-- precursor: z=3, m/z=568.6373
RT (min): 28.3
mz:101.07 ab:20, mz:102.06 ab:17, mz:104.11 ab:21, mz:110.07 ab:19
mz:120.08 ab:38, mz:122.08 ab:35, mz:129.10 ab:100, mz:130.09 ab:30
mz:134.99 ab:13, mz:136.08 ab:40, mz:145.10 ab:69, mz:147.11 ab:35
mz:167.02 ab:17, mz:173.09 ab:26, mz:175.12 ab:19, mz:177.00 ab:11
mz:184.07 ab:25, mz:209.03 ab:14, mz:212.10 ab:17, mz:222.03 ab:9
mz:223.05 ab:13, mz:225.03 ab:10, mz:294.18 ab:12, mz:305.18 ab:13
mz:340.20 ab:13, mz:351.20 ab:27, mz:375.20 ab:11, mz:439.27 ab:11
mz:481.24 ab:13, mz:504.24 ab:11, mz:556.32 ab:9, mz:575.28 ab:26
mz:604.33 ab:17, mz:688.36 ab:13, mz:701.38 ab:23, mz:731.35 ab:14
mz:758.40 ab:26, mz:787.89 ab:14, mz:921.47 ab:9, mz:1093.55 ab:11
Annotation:
102.06 → Imm-E
129.10 → y1-18
130.09 → y1-17
136.08 → Imm-Y
145.10 → a2
147.11 → y1
173.09 → b2
212.10 → int(GPG)
305.18 → y3
340.20 → int(PNK)
351.20 → y7^2
439.27 → int(PNKV)
604.33 → y6
701.38 → y7
758.40 → y8
921.47 → y9
1093.55 → y11
Likeliest peptide: TAPNKVTAYGPGLETGK (confident)
Mods: none
Share of listed intensity explained: 56%
Backbone bonds with an ion: 8 of 16
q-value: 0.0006
Order taken from the database: T1-A2, P3-V6, T7-A8, G12-E14, T15-G16

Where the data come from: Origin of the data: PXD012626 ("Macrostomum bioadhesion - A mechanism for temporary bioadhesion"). Taxon: Macrostomum lignano. Proteins were cut into peptides with trypsin. Which instrument and fragmentation? Q Exactive and HCD.